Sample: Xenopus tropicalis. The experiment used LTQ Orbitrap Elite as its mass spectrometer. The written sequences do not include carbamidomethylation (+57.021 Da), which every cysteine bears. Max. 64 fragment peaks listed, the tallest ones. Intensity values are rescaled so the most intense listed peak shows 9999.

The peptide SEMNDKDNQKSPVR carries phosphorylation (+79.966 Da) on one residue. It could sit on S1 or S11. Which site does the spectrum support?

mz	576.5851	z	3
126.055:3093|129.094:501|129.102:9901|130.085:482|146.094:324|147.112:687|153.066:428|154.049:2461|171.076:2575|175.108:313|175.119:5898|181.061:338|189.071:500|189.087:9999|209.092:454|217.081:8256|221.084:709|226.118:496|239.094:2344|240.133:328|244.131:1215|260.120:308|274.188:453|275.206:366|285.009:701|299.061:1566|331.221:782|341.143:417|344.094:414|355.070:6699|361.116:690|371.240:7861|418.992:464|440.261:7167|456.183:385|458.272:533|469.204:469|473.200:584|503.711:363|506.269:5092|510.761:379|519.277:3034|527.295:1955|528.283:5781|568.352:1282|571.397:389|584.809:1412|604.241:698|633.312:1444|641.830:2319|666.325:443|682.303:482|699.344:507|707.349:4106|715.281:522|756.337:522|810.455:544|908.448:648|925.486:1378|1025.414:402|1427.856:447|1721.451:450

The answer is S11, corresponding to SEMNDKDNQKS[+79.9663]PVR. S11 fits b2 at 217.081 and y12 2+ at 756.337; the alternative, S1, fails to.

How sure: confident
Fragment annotation: 175.119 y1 +R; 274.188 y2 +V; 371.240 y3 +P; 756.337 y12 2+; 217.081 b2 +SE; 440.261 y4-H3PO4; 568.352 y5-H3PO4; 810.455 y7-H3PO4; 925.486 y8-H3PO4; 527.295 y9-H3PO4 2+; 584.809 y10-H3PO4 2+; 641.830 y11-H3PO4 2+; 682.303 y11-NH3 2+; 707.349 y12-H3PO4 2+; 189.087 a2; 244.131 internal-DK; 361.116 internal-MND; 473.200 internal-NDKD